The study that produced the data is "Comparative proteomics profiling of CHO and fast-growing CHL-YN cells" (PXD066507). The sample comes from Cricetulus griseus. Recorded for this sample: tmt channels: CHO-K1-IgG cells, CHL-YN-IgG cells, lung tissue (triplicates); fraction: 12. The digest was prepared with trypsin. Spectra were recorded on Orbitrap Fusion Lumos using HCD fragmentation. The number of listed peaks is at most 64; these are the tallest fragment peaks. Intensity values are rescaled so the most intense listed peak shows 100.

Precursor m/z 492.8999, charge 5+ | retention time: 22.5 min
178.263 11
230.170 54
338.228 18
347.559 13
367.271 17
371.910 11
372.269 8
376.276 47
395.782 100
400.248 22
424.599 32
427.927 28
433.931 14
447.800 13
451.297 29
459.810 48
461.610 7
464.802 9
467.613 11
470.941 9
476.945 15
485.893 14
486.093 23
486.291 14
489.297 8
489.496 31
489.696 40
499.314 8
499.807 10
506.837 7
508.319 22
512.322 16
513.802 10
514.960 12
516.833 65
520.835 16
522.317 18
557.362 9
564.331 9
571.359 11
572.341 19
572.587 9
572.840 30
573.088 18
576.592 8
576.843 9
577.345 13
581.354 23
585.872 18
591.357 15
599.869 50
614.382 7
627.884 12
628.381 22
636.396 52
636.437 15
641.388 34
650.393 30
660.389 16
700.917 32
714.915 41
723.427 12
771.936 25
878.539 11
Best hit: (+229.16)-K(+229.16)RPAETGTENQGK(+229.16)K(+229.16) (confident)
Modified residues: a TMT 6/10/11-plex tag on the N-terminus, a TMT 6/10/11-plex tag on K1, a TMT 6/10/11-plex tag on K13 and a TMT 6/10/11-plex tag on K14
Molecular formula: C95[13C]16H190N26[15N]4O31
Mass error: -0.0 ppm
Bonds covered: 10 of 13
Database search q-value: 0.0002
Neutral mass: 2459.463 Da
Order not fixed by the main ion series: K1-R2, P3-E5
Labelled peaks: 230.170 cleaved tag, 347.559 b5^3, 367.271 y2^2, 372.269 b2^2, 376.276 y1, 395.782 y3^2, 400.248 b7^3, 433.931 b8^3, 447.800 b4-17^2, 451.297 y4-17^2, 459.810 y4^2, 476.945 b9^3, 489.297 parent-18^5, 489.496 parent-17^5, 489.696 parent-17^5+i, 508.319 y5-17^2, 512.322 b5-17^2, 514.960 b10^3, 516.833 y5^2, 520.835 b5^2, 571.359 b6^2, 572.840 y6-17^2, 581.354 y6^2, 591.357 b7-17^2, 599.869 b7^2, 641.388 b8-18^2, 650.393 b8^2, 660.389 y8^2, 714.915 b9^2, 771.936 b10^2